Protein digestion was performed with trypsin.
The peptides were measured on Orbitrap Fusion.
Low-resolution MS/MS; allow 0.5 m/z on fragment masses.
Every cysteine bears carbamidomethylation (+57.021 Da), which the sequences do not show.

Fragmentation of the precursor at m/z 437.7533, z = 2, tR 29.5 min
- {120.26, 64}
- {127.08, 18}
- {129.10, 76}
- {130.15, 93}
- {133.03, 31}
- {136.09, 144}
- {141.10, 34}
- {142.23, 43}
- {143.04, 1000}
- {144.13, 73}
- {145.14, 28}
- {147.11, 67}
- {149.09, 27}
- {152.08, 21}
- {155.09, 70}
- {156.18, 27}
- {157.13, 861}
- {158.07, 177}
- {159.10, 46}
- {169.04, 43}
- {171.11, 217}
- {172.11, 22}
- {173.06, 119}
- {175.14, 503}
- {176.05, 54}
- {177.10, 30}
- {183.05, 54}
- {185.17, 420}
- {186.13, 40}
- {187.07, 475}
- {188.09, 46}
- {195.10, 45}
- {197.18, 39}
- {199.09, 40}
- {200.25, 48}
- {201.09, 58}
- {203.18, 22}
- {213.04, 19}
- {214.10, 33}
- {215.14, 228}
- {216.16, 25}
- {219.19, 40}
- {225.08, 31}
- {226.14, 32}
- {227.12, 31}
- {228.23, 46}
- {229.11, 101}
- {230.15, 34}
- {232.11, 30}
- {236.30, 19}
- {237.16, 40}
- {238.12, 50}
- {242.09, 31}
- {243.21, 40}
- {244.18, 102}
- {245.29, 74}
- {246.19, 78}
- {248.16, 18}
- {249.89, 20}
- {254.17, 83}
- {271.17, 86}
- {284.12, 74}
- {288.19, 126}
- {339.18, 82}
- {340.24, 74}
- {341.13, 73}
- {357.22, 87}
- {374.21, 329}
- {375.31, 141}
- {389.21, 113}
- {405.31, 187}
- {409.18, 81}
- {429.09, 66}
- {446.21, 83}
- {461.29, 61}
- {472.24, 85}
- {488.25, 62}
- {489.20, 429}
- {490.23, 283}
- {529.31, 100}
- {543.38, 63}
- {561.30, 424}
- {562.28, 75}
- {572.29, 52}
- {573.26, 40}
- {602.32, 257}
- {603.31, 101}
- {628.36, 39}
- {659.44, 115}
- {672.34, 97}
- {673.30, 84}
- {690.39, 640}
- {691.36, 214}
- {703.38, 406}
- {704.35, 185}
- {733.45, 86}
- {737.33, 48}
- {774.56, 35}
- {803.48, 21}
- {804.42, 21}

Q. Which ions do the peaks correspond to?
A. y1 at 175.14, y2 at 288.19, y3 at 389.21, y5 at 561.30, y6 at 690.39, y7 at 803.48, b2 at 185.17, y2-NH3 at 271.17, y4-H2O at 472.24, y5-H2O at 543.38, a2 at 157.13, a4 at 357.22, y6-H2O or a7 at 672.34, y5 13C at 562.28, y6 13C at 691.36

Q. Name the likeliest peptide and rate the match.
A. ALEATTLR
Est. probability: 99%

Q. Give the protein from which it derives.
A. 1,4-alpha-glucan branching enzyme (MSMEG_2349, A0QUV4), residues 96 to 103.

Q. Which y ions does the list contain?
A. y1, y2, y3, y5, y6 and y7.

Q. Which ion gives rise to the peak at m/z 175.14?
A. The peak at m/z 175.14 is y1: the last residue (R), charge 1+.